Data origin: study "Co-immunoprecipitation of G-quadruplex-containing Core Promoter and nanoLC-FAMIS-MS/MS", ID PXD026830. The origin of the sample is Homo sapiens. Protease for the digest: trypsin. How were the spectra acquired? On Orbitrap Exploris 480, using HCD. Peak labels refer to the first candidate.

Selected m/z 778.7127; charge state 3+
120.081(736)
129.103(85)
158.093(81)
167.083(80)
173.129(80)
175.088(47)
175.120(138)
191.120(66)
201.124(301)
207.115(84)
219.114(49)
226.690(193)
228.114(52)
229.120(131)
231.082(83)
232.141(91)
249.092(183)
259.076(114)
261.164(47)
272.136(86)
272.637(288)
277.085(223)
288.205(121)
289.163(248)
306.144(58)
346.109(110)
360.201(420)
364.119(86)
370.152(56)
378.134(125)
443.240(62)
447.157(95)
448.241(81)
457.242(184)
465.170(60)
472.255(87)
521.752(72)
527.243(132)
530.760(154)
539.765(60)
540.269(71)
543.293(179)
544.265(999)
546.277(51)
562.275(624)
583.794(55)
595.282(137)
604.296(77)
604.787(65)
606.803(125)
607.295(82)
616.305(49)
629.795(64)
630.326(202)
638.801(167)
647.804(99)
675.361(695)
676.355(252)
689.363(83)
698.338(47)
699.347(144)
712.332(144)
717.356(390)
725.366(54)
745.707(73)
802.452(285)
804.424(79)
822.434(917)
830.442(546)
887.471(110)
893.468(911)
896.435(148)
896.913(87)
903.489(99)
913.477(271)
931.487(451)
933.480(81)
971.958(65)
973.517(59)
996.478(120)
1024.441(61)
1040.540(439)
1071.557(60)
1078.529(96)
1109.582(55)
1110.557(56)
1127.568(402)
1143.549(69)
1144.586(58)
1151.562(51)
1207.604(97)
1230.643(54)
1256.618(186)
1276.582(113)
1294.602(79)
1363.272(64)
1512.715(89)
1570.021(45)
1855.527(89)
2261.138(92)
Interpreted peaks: 175.12 is y1 +R; 232.14 is y2 +G; 289.16 is y3 +G; 360.20 is y4 +A; 562.28 is y5 +W[+15.9949]; 675.36 is y6 +L; 822.43 is y7 +F; 893.47 is y8 +A; 1040.54 is y9 +F; 1127.57 is y10 +S; 1256.62 is y11 +E; 896.44 is y16²⁺; 272.14 is b2 +DR; 472.26 is b4 +LS; 543.29 is b5 +A; 630.33 is b6 +S; 717.36 is b7 +S; 830.44 is b8 +L; 931.49 is b9 +T; 1078.53 is b10 +M[+15.9949]; 539.77 is b10²⁺; 604.30 is b11²⁺ +E; 1294.60 is b12 +S; 647.80 is b12²⁺; 1512.72 is b14 +FA; 158.09 is y1-NH3; 1110.56 is y10-NH3; 228.11 is b4-NH3²⁺; 699.35 is b7-H2O; 913.48 is b9-H2O; 457.24 is b9-H2O²⁺; 530.76 is b10-H2O²⁺; 595.28 is b11-H2O²⁺; 1276.58 is b12-H2O; 638.80 is b12-H2O²⁺; 712.33 is b13-H2O²⁺; 689.36 is a7; 802.45 is a8; 903.49 is a9; 173.13 is internal LS-CO; 191.12 is internal FA-CO; 201.12 is internal LS; 219.11 is internal FA; 231.08 is internal TM[+15.9949]-H2O; 249.09 is internal TM[+15.9949]; 259.08 is internal M[+15.9949]E-H2O; 277.09 is internal M[+15.9949]E; 346.11 is internal M[+15.9949]ES-H2O; 364.12 is internal M[+15.9949]ES; 378.13 is internal TM[+15.9949]E; 465.17 is internal TM[+15.9949]ES; 120.08 is imm(F); 540.27 is b10²⁺ isotope
Likeliest peptide: DRLSASSLTM[+15.9949]ESFAFLW[+15.9949]AGGR, leaning, 75% or something else, doubtful, 25%
Observed mass: 2333.116 Da